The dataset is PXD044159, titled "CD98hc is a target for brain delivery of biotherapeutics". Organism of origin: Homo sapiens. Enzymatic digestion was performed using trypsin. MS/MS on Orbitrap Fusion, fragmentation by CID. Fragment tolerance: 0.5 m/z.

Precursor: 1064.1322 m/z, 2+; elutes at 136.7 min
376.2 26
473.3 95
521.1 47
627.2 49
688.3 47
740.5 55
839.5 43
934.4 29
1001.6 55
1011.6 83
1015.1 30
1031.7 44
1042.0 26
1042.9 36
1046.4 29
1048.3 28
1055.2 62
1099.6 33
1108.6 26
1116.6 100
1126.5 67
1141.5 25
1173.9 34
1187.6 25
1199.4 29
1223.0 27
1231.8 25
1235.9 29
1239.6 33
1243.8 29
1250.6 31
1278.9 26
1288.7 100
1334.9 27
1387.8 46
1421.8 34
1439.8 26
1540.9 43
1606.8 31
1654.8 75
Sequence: [+229.1629]-VGIQIVGDDLTVTNPK[+229.1629] - 0.90
Modified residues: a TMT 6/10/11-plex tag on the N-terminus and a TMT 6/10/11-plex tag on K16 | Matched intensity: 66% | Backbone bonds with an ion: 11 of 15 | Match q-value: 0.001 | Species: Homo sapiens | Observed mass: 2126.250 Da | Residues the ladder does not order: V1-Q4, T11-V12
Explained peaks: 376.2 (y1); 473.3 (y2); 627.2 (b4); 688.3 (y4); 740.5 (b5); 839.5 (b6); 1001.6 (y7); 1011.6 (b8); 1055.2 (precursor-H2O++); 1099.6 (y8-NH3); 1108.6 (b9-H2O); 1116.6 (y8); 1126.5 (b9); 1231.8 (y9); 1239.6 (b10); 1288.7 (y10); 1387.8 (y11); 1421.8 (b12-H2O); 1439.8 (b12); 1540.9 (b13); 1654.8 (b14)